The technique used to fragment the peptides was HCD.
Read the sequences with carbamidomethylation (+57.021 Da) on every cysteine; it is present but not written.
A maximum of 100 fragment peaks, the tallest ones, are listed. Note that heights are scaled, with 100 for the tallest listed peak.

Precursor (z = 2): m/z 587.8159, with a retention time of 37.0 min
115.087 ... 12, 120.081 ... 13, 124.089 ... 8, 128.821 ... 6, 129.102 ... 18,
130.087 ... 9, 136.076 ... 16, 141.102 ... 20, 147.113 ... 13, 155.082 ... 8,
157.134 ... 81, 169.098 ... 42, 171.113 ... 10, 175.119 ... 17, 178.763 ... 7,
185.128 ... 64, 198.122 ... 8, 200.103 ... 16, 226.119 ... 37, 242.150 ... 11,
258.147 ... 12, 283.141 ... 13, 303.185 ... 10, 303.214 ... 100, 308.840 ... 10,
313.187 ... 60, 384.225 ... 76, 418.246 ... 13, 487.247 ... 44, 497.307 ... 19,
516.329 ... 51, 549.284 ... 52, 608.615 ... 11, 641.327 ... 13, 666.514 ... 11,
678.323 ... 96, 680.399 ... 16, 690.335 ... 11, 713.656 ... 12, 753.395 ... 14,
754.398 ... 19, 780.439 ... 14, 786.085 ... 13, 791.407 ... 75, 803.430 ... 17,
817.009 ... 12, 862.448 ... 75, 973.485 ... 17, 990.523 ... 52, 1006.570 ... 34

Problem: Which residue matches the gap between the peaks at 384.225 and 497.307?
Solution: Gap 113.082: leucine or isoleucine (L/I), residue mass 113.084.

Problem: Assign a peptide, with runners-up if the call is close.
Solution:
1. ALQALEMDRK | 99%

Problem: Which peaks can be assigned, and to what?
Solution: y(1)-H2O (129.102), y(1)-NH3 (130.087), y(1) (147.113), a(2) (157.134), b(2) (185.128), internal QA (200.103), internal LQ (242.150), y(2) (303.214), b(3) (313.187), b(4) (384.225), y(8)-NH3(2+) (487.247), b(5) (497.307), y(4) (549.284), y(5) (678.323), y(6) (791.407), y(7) (862.448), y(8)-NH3 (973.485)

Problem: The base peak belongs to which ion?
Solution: The identity of the m/z 303.214 peak is y(2): the last 2 residues (RK), charge 1+.